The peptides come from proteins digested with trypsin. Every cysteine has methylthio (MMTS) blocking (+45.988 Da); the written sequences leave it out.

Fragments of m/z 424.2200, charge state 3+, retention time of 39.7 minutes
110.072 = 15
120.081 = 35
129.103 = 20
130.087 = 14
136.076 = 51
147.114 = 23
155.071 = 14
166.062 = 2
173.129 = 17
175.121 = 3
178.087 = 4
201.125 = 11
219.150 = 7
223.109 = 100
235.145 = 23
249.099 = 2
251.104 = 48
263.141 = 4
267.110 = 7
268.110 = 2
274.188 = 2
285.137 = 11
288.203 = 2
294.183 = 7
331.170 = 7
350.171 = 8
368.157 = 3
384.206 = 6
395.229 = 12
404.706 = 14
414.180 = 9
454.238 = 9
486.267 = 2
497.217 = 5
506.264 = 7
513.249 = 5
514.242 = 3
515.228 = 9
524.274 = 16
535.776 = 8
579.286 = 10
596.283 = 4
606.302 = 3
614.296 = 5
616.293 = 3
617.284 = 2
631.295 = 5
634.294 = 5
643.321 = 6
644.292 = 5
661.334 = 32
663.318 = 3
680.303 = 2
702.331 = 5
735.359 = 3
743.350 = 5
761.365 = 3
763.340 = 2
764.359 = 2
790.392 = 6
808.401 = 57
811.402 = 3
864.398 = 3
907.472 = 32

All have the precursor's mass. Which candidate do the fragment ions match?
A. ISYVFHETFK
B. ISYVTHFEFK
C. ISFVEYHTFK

A
Matches (b and y ions) = 13 for A, 9 for B and 6 for C.

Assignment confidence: confident, 99%
Ions assigned: 147.114 (y(1)); 294.183 (y(2)); 395.229 (y(3)); 524.274 (y(4)); 661.334 (y(5)); 331.170 (y(5) 2+); 808.401 (y(6)); 404.706 (y(6) 2+); 907.472 (y(7)); 454.238 (y(7) 2+); 535.776 (y(8) 2+); 579.286 (y(9) 2+); 201.125 (b(2)); 129.103 (y(1)-H2O); 130.087 (y(1)-NH3); 506.264 (y(4)-H2O); 643.321 (y(5)-H2O); 790.392 (y(6)-H2O); 173.129 (a(2)); 223.109 (int SY-CO); 235.145 (int YV-CO); 249.099 (int HE-H2O); 251.104 (int SY); 263.141 (int YV); 267.110 (int HE); 285.137 (int FH); 350.171 (int SYV); 368.157 (int HET); 384.206 (int VFH); 414.180 (int FHE); 513.249 (int VFHE); 515.228 (int FHET); 110.072 (immonium H); 120.081 (immonium F); 136.076 (immonium Y)